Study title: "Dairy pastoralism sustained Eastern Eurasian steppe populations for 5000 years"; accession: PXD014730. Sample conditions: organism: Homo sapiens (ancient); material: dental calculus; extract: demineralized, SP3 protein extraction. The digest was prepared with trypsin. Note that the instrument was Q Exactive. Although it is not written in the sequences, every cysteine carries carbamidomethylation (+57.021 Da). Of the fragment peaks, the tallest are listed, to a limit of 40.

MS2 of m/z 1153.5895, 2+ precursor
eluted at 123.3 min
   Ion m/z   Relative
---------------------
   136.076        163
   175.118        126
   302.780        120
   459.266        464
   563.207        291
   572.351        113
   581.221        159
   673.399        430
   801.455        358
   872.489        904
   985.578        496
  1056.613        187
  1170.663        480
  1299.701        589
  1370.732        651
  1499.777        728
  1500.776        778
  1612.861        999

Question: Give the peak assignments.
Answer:
175.12	y(1) +R
459.27	y(4) +GNL
572.35	y(5) +L
673.40	y(6) +T
801.46	y(7) +Q
872.49	y(8) +A
985.58	y(9) +I
1056.61	y(10) +A
1170.66	y(11) +N
1299.70	y(12) +E
1370.73	y(13) +A
1499.78	y(14) +E
1612.86	y(15) +I
581.22	b(5)
563.21	b(5)-H2O
136.08	Imm-Y
1500.78	y(14) M+1

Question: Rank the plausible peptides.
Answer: DYTNSIIEAENAIAQTLGNLR - 0.99

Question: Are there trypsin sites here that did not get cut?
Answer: Zero missed sites.

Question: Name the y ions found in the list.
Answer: y1, y4, y5, y6, y7, y8, y9, y10, y11, y12, y13, y14 and y15.